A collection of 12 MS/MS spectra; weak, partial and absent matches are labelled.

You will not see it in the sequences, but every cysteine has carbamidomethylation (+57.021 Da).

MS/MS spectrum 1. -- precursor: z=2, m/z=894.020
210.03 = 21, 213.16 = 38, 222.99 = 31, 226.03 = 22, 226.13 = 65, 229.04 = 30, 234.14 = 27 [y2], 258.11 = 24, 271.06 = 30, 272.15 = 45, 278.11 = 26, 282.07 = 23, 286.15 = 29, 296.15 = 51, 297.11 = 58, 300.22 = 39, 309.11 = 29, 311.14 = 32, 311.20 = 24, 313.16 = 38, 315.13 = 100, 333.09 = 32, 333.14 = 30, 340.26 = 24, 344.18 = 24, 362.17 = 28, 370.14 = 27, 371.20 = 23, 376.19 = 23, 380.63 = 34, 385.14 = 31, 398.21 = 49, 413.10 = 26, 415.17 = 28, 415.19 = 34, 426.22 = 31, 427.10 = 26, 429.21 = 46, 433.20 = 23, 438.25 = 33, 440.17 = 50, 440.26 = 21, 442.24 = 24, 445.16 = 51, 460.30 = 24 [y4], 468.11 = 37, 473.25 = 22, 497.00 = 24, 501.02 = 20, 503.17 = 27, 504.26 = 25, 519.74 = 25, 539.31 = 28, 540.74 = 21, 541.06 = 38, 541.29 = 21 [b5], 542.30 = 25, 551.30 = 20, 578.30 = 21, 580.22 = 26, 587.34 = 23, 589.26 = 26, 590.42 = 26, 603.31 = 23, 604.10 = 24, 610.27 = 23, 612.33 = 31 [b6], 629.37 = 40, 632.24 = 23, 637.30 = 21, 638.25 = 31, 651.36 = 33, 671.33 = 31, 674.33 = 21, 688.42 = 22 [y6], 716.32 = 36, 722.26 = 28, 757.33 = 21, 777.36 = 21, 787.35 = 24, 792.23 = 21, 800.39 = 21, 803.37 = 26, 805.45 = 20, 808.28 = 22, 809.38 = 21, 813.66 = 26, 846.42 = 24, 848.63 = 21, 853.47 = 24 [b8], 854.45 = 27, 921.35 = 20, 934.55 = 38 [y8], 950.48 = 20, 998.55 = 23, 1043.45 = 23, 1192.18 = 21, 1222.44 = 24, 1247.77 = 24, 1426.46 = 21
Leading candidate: LLGQEAQLVFDILISK
ID confidence: 90%
Bonds covered: 6 of 15

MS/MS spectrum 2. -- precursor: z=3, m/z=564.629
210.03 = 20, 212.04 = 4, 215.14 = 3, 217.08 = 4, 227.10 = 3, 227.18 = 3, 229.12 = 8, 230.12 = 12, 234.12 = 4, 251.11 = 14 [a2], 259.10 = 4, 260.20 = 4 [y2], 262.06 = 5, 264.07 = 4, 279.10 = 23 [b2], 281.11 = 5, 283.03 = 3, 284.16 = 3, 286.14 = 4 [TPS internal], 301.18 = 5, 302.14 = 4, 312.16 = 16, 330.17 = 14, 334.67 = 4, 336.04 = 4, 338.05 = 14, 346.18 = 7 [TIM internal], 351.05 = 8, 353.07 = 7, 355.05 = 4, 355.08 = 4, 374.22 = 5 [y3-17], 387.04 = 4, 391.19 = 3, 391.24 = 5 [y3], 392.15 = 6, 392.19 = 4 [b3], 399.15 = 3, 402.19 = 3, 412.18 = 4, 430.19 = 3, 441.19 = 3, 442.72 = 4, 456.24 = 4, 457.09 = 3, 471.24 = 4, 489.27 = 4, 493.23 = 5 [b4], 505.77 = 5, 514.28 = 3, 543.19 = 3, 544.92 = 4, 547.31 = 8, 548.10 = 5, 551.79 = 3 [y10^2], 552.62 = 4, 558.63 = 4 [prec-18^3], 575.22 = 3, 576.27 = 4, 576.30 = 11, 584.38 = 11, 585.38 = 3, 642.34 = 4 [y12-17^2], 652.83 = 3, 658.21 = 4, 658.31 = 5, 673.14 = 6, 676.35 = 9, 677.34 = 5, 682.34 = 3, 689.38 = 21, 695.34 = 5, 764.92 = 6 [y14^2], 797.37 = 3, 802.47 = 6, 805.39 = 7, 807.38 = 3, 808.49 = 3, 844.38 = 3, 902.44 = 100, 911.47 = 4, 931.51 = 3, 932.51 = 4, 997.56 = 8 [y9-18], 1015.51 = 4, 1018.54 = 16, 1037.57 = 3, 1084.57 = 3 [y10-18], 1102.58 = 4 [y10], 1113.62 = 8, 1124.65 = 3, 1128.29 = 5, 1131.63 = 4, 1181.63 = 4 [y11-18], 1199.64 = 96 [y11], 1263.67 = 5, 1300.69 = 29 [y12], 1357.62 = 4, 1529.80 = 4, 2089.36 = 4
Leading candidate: YDITPSTATHTIMLK
ID confidence: 99%
Bonds covered: 7 of 14

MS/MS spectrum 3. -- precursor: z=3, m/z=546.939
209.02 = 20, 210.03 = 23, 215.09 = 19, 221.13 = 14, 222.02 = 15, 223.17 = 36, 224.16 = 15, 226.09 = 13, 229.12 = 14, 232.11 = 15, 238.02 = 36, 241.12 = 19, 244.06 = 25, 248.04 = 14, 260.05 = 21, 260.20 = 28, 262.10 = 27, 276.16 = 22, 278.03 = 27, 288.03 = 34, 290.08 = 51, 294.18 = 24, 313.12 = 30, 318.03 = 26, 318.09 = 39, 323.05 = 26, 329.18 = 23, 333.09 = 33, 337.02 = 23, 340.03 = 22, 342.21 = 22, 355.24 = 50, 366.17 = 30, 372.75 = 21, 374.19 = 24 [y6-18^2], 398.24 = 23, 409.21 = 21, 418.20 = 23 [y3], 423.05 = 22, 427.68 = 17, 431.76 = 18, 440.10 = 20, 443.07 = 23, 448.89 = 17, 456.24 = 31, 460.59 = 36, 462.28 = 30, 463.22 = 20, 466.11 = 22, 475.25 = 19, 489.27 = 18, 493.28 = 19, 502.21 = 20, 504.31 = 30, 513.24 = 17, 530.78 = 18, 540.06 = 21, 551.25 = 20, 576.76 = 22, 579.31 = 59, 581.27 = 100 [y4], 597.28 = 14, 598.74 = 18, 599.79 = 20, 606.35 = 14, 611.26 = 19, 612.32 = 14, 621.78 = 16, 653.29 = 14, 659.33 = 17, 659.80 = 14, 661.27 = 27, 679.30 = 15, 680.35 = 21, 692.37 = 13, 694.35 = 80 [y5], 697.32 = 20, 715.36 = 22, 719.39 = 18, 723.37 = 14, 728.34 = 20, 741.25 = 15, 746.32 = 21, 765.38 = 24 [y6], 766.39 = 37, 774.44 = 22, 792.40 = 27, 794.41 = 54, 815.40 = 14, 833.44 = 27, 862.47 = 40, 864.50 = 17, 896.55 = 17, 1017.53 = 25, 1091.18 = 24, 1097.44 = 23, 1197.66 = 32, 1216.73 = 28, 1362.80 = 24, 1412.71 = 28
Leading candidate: LLCEMAGVALYQDR
ID confidence: 90%
Bonds covered: 4 of 13

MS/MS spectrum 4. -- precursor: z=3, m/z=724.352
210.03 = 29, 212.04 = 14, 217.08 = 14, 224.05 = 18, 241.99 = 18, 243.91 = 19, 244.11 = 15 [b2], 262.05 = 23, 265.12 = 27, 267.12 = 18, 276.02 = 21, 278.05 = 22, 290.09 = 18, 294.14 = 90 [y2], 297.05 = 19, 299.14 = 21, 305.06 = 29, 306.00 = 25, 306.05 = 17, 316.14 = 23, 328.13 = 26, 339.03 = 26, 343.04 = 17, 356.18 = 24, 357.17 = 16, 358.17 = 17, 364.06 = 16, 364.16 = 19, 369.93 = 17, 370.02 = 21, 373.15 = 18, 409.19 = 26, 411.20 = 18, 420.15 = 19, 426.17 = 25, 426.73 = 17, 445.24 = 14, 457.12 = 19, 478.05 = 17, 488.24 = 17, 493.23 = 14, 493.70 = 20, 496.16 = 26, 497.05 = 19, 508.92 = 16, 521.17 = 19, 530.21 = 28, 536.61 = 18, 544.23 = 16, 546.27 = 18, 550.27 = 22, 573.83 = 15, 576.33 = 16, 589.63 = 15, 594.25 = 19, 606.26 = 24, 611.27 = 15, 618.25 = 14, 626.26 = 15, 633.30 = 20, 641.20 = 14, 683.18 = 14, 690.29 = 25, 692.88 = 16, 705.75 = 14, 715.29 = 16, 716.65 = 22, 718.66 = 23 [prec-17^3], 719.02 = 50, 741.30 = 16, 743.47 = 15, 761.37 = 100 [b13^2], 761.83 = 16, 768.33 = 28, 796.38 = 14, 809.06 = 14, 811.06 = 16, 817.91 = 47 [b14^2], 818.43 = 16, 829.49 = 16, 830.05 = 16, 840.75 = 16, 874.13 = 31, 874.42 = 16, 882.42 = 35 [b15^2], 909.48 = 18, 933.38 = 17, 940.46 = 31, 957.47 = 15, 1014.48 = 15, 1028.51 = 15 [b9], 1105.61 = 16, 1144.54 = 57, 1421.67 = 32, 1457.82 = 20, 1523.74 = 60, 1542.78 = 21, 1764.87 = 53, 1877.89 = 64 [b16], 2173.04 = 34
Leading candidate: GWLKDIEGEHEQVLENFQ
ID confidence: 90%
Bonds covered: 6 of 17

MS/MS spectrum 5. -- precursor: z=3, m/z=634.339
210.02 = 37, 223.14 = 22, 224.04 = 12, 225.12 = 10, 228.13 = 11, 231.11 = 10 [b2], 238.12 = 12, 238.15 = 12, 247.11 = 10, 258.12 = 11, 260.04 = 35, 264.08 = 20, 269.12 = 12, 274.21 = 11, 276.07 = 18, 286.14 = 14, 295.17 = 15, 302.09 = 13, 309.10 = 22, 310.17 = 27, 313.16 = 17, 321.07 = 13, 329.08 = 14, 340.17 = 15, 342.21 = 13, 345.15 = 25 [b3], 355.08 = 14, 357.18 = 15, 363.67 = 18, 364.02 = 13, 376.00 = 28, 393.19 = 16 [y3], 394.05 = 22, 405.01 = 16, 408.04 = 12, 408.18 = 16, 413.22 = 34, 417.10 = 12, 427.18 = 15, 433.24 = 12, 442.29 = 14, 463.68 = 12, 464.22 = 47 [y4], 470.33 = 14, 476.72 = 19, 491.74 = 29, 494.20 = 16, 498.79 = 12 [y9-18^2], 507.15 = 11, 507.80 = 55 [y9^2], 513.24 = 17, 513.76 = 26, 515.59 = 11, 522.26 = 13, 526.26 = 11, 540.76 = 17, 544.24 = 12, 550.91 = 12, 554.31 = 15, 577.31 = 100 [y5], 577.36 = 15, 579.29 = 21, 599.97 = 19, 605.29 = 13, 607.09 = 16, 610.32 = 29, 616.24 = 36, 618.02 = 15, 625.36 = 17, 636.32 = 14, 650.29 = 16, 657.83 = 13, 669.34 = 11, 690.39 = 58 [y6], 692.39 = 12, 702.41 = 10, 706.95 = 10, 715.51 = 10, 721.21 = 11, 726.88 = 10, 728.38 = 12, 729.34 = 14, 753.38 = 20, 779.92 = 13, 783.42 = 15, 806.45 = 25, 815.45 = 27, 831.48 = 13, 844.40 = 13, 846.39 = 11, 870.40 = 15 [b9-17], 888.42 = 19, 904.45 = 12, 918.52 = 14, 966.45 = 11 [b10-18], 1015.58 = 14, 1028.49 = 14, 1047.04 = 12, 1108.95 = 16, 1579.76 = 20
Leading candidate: MVNLSLGGDPNLILASMR
ID confidence: 90%
Bonds covered: 7 of 17

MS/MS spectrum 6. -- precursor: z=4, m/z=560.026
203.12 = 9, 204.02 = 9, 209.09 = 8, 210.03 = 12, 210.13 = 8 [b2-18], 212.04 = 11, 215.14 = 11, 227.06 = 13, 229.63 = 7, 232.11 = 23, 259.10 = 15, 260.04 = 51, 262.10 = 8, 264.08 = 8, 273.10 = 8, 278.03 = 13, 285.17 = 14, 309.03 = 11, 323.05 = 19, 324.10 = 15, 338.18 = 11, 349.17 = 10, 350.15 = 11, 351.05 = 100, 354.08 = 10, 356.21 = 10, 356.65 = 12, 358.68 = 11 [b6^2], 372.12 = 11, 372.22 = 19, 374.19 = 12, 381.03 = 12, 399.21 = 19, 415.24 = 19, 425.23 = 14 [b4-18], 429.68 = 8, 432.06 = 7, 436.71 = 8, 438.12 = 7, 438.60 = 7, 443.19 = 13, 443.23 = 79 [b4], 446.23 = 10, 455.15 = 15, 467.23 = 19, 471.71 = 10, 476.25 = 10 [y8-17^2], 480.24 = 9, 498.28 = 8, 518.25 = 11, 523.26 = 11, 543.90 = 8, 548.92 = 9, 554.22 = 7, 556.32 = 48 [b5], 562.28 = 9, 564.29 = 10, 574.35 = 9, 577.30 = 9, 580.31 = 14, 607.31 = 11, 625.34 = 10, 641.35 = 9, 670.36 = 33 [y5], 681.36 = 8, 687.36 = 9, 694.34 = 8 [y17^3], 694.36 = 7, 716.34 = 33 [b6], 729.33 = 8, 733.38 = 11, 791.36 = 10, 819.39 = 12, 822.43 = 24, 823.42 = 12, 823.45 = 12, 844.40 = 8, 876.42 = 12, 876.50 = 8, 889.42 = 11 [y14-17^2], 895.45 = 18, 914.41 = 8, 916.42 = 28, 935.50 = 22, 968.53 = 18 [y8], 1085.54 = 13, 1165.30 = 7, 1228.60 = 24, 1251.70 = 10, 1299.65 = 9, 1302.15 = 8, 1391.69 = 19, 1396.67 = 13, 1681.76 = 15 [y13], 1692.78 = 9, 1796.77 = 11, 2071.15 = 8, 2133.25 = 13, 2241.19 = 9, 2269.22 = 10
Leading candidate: RANTLCMYCVGQISHIWK
ID confidence: 90%
Bonds covered: 6 of 17

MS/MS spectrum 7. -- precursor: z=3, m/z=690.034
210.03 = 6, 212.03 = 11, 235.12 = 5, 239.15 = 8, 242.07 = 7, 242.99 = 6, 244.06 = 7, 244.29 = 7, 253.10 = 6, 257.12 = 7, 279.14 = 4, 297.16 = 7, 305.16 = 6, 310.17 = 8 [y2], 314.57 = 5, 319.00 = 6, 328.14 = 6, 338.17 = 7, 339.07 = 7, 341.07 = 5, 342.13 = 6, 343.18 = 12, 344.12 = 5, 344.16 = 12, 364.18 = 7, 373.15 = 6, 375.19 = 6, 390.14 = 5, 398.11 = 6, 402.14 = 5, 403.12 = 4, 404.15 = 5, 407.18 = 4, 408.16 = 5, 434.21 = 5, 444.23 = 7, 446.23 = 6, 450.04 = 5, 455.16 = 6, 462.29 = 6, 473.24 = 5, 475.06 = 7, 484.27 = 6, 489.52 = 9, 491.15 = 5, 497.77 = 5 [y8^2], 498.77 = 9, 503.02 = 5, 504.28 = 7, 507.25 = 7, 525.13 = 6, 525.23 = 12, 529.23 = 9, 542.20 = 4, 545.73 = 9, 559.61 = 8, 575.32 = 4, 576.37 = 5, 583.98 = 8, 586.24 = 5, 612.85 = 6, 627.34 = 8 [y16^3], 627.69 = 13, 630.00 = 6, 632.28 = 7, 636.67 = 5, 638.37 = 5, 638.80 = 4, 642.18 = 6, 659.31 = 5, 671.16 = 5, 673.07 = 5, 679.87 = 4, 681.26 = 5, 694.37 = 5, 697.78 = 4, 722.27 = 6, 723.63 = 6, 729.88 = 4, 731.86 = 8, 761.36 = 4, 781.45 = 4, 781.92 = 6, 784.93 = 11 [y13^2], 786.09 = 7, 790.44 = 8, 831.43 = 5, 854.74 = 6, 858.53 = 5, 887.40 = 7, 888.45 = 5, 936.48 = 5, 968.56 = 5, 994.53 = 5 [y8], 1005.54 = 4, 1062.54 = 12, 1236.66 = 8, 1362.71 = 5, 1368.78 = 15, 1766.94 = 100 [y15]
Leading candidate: GMIPTYAVLQSLLYAHYK
ID confidence: 60%
Other candidates: none of these (40%)

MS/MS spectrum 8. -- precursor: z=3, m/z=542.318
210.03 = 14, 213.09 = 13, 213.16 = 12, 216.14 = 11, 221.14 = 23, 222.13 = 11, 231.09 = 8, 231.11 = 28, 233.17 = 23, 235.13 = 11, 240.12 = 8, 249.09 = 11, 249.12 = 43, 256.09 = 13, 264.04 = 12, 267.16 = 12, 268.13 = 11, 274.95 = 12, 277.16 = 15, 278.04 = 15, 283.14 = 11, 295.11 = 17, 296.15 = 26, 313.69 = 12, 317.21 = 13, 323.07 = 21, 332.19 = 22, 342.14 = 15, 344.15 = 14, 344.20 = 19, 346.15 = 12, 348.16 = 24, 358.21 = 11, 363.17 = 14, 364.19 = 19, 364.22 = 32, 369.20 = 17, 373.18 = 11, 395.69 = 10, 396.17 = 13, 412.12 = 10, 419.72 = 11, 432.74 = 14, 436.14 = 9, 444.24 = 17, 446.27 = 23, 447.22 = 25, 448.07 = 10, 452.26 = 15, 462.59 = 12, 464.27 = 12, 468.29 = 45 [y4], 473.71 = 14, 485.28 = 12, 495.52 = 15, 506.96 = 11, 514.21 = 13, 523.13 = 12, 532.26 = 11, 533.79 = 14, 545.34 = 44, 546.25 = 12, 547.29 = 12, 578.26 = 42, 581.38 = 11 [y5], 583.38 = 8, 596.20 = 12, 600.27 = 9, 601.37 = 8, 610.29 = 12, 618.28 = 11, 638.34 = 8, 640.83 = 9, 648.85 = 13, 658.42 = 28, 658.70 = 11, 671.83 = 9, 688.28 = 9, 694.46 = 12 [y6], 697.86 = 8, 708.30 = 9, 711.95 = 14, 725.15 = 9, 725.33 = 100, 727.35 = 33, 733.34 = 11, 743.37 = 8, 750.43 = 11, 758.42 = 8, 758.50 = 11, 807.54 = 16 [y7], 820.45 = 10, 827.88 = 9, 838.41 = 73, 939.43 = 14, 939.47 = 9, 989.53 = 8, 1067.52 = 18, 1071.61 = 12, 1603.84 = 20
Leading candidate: ISNFDQLLILPPVR
ID confidence: 90%
Bonds covered: 4 of 13

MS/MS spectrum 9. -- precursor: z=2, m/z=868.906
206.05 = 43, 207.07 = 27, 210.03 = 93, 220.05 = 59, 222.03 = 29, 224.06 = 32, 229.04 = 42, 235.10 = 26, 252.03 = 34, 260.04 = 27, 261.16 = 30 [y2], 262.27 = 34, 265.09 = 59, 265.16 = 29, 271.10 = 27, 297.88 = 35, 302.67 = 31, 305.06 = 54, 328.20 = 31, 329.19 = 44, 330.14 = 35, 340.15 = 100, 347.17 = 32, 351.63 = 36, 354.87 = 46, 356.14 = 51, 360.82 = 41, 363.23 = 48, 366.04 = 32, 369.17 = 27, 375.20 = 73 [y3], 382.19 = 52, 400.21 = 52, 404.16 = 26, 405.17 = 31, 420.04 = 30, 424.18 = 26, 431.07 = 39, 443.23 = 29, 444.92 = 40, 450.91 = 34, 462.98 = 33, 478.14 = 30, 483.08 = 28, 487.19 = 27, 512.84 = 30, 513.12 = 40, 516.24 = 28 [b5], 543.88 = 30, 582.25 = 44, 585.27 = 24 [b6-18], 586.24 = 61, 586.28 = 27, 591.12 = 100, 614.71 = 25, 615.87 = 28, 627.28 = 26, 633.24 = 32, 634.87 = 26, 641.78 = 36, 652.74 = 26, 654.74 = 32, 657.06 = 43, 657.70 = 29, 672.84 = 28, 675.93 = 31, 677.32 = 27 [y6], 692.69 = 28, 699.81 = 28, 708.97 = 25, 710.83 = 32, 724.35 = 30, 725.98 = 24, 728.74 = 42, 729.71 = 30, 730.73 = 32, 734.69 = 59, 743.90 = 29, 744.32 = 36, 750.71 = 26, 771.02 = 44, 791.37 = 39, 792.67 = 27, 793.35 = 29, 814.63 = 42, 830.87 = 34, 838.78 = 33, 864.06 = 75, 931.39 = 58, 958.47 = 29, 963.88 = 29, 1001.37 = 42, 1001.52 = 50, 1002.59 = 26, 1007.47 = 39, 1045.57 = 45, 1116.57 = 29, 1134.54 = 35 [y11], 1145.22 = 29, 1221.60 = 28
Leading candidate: NSSNISGALSENSTNNK
ID confidence: 90%
Bonds covered: 5 of 16

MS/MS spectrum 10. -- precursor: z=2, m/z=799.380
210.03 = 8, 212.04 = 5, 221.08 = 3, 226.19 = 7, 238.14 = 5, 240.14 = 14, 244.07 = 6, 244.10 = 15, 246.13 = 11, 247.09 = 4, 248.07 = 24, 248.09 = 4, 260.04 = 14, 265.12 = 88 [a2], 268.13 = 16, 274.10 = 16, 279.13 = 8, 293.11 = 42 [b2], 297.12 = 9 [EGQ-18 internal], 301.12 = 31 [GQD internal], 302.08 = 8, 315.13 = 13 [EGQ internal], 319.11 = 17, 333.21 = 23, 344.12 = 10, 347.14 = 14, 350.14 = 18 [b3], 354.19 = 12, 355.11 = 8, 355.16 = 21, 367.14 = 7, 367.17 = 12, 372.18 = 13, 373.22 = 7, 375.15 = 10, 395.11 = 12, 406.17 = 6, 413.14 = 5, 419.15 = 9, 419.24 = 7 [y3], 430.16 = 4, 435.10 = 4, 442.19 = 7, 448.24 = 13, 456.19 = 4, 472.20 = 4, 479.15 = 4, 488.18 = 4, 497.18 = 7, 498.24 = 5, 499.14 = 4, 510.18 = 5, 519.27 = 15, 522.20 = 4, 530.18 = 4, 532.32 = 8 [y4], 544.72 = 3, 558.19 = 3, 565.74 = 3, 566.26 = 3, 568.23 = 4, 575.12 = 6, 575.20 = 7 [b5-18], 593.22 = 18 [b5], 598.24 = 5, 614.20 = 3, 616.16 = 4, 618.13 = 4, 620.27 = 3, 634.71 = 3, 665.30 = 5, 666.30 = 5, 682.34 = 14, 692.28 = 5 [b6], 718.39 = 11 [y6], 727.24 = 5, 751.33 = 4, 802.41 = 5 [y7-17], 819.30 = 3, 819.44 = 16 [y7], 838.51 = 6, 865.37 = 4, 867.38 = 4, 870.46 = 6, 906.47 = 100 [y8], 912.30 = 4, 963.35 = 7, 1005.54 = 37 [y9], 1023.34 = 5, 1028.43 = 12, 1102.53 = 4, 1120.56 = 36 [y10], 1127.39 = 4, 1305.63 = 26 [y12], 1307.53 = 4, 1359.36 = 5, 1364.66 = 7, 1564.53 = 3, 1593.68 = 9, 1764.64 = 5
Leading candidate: YEGQDVSTGEIIMR
ID confidence: 99%
Bonds covered: 9 of 13

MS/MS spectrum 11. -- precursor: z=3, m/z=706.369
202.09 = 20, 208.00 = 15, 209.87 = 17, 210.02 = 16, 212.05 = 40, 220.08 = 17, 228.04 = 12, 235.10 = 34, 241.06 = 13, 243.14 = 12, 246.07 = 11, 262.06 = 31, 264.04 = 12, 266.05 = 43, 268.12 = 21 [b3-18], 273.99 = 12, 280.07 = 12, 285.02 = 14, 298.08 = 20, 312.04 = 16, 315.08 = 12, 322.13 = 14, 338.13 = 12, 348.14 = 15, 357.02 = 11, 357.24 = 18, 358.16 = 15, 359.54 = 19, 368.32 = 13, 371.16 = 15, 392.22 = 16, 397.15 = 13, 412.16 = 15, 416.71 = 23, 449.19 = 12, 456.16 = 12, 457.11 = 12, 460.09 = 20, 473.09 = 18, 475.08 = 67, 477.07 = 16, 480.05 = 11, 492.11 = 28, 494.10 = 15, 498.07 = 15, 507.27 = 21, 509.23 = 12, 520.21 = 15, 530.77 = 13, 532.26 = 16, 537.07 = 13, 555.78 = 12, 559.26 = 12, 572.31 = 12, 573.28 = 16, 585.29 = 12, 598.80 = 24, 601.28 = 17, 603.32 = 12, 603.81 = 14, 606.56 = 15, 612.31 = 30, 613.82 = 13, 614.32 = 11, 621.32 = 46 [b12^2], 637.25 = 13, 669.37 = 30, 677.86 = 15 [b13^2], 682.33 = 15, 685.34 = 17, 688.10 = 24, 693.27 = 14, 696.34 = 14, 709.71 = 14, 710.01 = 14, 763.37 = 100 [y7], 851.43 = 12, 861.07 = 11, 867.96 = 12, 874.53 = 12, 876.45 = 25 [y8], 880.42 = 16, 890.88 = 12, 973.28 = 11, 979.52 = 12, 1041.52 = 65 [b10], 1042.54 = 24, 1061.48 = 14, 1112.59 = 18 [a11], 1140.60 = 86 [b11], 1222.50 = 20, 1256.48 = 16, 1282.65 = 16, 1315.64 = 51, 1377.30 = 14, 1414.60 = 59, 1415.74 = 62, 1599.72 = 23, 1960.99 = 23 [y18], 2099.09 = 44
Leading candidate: VGEVSIRGENVTLGYANNPK
ID confidence: 90%
Bonds covered: 5 of 19

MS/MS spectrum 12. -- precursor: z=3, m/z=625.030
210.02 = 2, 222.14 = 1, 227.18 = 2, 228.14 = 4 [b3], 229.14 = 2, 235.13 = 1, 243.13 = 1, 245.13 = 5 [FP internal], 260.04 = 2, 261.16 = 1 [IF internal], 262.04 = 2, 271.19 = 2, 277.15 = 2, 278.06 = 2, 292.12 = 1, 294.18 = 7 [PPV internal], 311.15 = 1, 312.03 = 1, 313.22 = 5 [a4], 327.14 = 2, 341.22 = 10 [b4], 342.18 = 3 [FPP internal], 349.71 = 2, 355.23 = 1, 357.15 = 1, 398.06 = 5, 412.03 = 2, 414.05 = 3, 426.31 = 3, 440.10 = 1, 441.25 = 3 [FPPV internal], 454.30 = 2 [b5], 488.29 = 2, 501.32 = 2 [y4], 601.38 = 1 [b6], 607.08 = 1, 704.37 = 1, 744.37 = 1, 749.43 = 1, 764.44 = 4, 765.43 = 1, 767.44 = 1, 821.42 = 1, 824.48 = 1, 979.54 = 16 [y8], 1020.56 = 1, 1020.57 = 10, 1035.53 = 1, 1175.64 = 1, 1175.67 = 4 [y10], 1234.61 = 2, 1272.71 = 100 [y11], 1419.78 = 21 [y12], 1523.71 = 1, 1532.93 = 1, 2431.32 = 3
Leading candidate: AGVIIFPPVPAFYTRPK
ID confidence: 90%
Bonds covered: 7 of 16

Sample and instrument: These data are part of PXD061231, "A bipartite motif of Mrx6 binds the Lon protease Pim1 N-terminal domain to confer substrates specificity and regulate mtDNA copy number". Sample organism: Saccharomyces cerevisiae. Enzyme used for proteolysis: trypsin. Acquisition instrument: impact II. The peak lists were processed by MaxQuant, which moves fragments of known charge to their 1+ m/z.